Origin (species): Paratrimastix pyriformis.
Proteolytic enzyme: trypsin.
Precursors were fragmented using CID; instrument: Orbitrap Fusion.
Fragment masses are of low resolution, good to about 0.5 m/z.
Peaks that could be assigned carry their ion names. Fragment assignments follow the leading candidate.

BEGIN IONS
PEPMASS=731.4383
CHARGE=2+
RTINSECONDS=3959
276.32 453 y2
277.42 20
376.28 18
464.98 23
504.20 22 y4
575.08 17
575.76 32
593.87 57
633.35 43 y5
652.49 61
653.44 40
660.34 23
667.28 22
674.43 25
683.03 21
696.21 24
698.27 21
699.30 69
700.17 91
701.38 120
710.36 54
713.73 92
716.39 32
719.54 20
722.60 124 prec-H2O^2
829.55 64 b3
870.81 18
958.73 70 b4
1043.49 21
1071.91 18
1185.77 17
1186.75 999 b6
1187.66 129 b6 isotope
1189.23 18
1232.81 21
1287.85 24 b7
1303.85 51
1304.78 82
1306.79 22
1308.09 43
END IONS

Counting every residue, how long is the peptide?
8 residues.

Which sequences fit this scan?
(+229.16)-LK(+229.16)EELDTR [near certain, 99%]